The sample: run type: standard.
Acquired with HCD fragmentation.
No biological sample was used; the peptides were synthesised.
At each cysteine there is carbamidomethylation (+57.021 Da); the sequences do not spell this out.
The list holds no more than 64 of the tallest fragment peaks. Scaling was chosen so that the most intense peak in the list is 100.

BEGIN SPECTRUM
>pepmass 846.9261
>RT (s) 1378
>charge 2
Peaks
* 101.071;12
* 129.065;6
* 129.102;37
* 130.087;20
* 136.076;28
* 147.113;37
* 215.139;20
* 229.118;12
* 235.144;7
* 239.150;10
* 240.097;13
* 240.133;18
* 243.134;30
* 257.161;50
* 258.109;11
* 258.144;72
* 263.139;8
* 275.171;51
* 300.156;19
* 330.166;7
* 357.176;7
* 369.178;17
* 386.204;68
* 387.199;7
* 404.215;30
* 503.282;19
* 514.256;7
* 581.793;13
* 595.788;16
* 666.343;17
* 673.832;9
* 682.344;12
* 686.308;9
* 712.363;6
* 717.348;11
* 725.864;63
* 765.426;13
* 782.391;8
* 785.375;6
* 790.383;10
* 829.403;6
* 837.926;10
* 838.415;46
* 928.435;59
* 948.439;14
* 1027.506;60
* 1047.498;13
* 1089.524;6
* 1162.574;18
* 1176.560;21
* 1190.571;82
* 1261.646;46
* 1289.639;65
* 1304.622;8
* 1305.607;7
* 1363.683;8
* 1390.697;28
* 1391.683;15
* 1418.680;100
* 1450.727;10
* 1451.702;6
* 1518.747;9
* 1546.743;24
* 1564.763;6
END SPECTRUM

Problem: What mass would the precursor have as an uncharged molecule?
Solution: Neutral mass = 2 × (m/z − 1.00728) = 1691.838 Da.

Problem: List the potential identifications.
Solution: IESPERTDVYVEQK (confident)

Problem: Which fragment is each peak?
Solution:
imm. Q	101.071
y1-H2O	129.102
y1-NH3	130.087
imm. Y	136.076
y1	147.113
a2	215.139
internal VE	229.118
internal VY-CO	235.144
internal EQ-H2O	240.097
b2	243.134
y2-H2O	257.161
internal EQ	258.109
y2-NH3	258.144
internal VY	263.139
y2	275.171
b3	330.166
internal VEQ	357.176
y3-H2O	386.204
internal ERT	387.199
y3	404.215
y4	503.282
b9(2+)	514.256
b10(2+)	595.788
y5	666.343
y11-NH3(2+)	673.832
y11(2+)	682.344
b6	712.363
y12-NH3(2+)	717.348
y12(2+)	725.864
y13(2+)	790.383
prec-H2O(2+)	837.926
prec-NH3(2+)	838.415
b8	928.435
b9	1027.506
a10	1162.574
b10	1190.571
a11	1261.646
b11	1289.639
y11	1363.683
b12	1418.680
y12	1450.727
a13	1518.747
b13	1546.743

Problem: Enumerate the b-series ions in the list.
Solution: b2, b3, b6, b8, b9, b10, b11, b12 and b13.

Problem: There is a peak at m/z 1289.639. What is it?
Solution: m/z 1289.639 corresponds to b11, i.e. the first 11 residues (IESPERTDVYV), charge 1+.